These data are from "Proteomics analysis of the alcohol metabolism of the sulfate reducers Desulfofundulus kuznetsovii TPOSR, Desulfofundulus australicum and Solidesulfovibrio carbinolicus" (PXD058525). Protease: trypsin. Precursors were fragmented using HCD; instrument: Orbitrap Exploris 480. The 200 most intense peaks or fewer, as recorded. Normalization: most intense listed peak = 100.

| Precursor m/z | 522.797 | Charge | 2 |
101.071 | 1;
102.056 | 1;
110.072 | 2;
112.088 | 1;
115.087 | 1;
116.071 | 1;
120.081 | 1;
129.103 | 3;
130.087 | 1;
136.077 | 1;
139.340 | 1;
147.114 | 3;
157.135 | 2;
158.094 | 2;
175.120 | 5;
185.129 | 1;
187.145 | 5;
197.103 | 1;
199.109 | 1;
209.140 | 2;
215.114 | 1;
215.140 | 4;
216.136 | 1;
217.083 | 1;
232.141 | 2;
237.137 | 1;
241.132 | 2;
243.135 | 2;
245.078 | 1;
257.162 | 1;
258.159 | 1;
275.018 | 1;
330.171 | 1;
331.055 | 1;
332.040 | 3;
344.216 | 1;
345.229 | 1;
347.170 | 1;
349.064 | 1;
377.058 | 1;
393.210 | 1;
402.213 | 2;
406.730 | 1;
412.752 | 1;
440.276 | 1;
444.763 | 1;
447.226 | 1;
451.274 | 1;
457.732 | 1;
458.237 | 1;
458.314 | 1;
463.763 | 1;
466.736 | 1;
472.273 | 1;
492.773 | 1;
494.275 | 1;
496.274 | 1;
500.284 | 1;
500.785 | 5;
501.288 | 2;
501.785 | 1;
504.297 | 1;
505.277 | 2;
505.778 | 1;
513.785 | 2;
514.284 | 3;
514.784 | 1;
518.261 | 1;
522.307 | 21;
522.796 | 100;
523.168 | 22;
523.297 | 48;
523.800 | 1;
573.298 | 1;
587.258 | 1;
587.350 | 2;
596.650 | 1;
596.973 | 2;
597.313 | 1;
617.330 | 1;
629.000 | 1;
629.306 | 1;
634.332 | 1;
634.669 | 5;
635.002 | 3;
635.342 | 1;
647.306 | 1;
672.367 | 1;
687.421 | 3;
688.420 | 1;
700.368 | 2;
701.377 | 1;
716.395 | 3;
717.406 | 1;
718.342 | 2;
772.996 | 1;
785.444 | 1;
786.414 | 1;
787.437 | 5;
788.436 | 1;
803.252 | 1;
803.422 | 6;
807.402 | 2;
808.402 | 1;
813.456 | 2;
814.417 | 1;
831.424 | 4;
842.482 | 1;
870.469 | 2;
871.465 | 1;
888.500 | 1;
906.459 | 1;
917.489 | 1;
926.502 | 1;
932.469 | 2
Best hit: TRAEELLGR (prob. 0.99)
Modified residues: none | Chemical formula: C43H77N15O15 | Theoretical neutral mass: 1043.5724 Da | Bond coverage: 8 of 8
Matched peaks:
ion	m/z
precursor^2	522.80
precursor^2 iso1	523.30
y7	787.44
y1	175.12
precursor-NH3^2	514.28
y6	716.40
b7	813.46
precursor-H2O^2	513.79
b2-NH3	241.13
b6	700.37
y5	587.35
y2	232.14
b8	870.47
y1-NH3	158.09
y4	458.31
y7 iso1	788.44
y2-NH3	215.11
b4	458.24
precursor-NH3^2 iso1	514.78
b8 iso1	871.47
precursor^2 iso2	523.80
imm R-NH3	112.09
b2	258.16
imm E	102.06
y8-NH3	926.50
y8-NH3^2	463.76
y8^2	472.27
y3	345.23
b6 iso1	701.38
a8	842.48